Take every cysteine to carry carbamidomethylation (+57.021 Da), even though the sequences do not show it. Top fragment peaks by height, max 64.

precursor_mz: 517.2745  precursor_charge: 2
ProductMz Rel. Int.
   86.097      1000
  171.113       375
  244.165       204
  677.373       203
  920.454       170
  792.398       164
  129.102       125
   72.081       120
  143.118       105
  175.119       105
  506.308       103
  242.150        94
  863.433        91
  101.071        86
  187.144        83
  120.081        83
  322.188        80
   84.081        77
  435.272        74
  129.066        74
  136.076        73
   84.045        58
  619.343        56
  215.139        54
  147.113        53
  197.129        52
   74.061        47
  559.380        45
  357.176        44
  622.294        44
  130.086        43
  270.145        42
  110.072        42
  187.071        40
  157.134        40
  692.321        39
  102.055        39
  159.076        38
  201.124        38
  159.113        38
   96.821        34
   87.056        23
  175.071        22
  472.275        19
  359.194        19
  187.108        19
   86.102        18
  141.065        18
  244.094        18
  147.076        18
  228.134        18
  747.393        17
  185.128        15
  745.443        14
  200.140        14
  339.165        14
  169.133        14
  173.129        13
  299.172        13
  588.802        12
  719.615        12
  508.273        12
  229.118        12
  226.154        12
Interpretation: LGADGNALFR
Conf.: near certain
Close rivals: none
Calculated monoisotopic mass: 1032.5352 Da
Error: -0.8 ppm
Backbone bonds with an ion: 8 of 9
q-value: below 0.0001
Protein: Succinate--CoA ligase [ADP-forming] subunit beta (sucC, P0A838)
Residues: 216-225
Neutral mass: 1032.534 Da
Stretches of unproven order: G5-N6
Peak assignments:
86.097 imm L/I
87.056 imm N
101.071 GA-28 internal
120.081 imm F
129.066 GA internal
143.118 a2
157.134 AL-28 internal
159.076 AD-28 internal
171.113 b2
175.119 y1
185.128 AL internal
187.071 AD internal
242.150 b3
244.094 GAD internal
299.172 NAL internal
322.188 y2
339.165 b4-18
357.176 b4
435.272 y3
506.308 y4
508.273 precursor-18^2
677.373 y6
792.398 y7
863.433 y8
920.454 y9

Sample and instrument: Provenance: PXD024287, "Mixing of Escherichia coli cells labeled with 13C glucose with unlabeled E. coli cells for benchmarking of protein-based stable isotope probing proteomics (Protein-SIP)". The origin of the sample is Escherichia coli. Experimental condition: strain: K-12; material: cell pellet; medium: M9 minimal medium with glucose. Peptides were produced with trypsin as the protease. Setup: Q Exactive Plus, HCD.